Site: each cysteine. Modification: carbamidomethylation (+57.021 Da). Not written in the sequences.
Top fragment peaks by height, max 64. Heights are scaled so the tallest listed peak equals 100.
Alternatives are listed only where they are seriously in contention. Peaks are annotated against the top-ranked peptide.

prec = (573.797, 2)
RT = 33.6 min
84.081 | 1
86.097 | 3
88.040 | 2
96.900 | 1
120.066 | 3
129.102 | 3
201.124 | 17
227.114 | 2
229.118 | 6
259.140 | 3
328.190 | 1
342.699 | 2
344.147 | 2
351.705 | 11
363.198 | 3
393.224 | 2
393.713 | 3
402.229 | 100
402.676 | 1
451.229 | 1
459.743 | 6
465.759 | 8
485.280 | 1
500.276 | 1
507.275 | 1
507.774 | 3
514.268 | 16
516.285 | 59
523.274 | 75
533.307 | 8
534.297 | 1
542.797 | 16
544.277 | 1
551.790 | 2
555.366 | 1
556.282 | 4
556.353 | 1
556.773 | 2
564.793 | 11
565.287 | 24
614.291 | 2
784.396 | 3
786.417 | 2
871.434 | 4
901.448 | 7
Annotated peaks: [(120.066, "y1"), (363.198, "y3"), (533.307, "y5"), (402.229, "y7 2+"), (459.743, "y8 2+"), (516.285, "y9 2+"), (229.118, "b2"), (344.147, "b3"), (614.291, "b5"), (784.396, "b7"), (871.434, "b8"), (514.268, "b9 2+"), (259.140, "y2-NH3"), (786.417, "y7-NH3"), (393.224, "y7-H2O 2+"), (393.713, "y7-NH3 2+"), (901.448, "y8-NH3"), (451.229, "y8-NH3 2+"), (507.275, "y9-H2O 2+"), (507.774, "y9-NH3 2+"), (88.040, "a1"), (201.124, "a2"), (564.793, "prec-H2O 2+"), (565.287, "prec-NH3 2+"), (86.097, "imm L/I")]
Best hit: DLDNRGLSRT [99%]
Modified residues: none; Formula: C45H79N17O18; Explained intensity: 68%; Observed mass: 1145.579 Da

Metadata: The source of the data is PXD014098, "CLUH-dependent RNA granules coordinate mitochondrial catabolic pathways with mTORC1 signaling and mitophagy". This one is from Mus musculus. Sample details: material: primary hepatocytes; genotype: liver-specific Cluh knockout. Proteins were subjected to digestion with trypsin. Instrument and fragmentation method: Q Exactive, HCD.